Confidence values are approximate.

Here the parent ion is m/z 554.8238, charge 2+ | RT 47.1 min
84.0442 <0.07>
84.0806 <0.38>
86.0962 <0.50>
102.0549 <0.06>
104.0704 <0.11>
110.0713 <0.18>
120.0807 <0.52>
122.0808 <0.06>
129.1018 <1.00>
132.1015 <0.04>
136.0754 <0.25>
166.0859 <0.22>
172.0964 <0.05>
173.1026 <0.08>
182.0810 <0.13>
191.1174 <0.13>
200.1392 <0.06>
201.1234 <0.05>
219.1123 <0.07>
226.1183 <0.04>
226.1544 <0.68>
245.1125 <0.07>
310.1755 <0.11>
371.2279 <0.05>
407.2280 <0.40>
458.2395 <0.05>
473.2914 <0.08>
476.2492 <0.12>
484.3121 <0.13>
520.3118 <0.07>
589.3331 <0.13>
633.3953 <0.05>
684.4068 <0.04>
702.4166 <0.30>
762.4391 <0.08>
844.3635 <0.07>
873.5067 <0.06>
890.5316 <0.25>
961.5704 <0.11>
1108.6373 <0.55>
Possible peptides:
1. FAKEILPKY, probability 99%
Chemical formula: C55H85N11O13 | Precursor error: +0.2 ppm | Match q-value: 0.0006 | From protein: Heat shock factor protein 2 (HSF2, Q03933) | Order not fixed by the main ion series: none
Fragment ions: 84.0442 (imm E-H2O), 84.0806 (imm K-NH3), 86.0962 (imm L/I), 102.0549 (imm E), 120.0807 (imm F), 136.0754 (imm Y), 182.0810 (y1), 191.1174 (a2), 200.1392 (AK internal), 219.1123 (b2), 226.1544 (PK internal), 310.1755 (y2), 371.2279 (KEI internal), 407.2280 (y3), 458.2395 (b4-H2O), 476.2492 (b4), 484.3121 (KEIL internal), 520.3118 (y4), 589.3331 (b5), 633.3953 (y5), 684.4068 (b6-H2O), 702.4166 (b6), 762.4391 (y6), 873.5067 (y7-NH3), 890.5316 (y7), 961.5704 (y8), 1108.6373 (prec)

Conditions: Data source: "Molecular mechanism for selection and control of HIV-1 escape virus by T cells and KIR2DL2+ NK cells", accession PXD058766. Species listed for the study: Homo sapiens and Human immunodeficiency virus 1. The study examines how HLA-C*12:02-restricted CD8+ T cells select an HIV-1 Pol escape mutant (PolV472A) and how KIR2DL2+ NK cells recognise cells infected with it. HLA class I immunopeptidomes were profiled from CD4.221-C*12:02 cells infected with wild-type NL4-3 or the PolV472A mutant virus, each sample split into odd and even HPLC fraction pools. The sample: strain: CD4.221-C*12:02; material: B lymphoblastoid cells; treatment: HIV-1 NL4-3 infection; genotype: virus wild type; time: 3 days post infection; extract: HLA class I peptides (W6/32 immunoprecipitation); fraction: odd fraction pool. No protease was added before measurement. Instrument | Q Exactive HF.